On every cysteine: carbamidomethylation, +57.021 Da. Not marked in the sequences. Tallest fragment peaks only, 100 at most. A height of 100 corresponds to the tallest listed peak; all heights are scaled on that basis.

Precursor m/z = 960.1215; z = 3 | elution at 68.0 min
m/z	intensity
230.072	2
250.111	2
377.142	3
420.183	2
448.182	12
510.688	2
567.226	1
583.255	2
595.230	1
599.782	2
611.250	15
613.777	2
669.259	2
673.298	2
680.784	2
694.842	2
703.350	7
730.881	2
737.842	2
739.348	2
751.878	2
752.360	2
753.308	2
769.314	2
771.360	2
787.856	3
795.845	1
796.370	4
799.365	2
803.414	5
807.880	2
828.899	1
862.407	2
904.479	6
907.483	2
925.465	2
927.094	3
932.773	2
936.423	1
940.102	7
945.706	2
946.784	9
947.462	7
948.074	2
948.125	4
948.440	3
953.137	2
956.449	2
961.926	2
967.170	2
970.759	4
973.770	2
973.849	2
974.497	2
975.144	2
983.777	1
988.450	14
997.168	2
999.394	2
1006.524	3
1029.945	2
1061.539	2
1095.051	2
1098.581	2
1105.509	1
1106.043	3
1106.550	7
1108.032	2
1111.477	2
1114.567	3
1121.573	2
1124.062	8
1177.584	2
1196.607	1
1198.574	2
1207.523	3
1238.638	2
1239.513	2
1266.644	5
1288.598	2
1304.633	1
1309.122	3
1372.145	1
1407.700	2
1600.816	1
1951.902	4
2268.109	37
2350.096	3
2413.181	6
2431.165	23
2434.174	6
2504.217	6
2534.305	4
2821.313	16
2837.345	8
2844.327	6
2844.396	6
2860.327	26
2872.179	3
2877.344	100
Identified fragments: none made
Proposed sequence: unassigned

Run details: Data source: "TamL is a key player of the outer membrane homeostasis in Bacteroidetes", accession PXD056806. Sample source (organism): Flavobacterium johnsoniae. Conditions of this sample: medium: CYE medium. The proteins underwent trypsin digestion. The instrument was timsTOF Pro.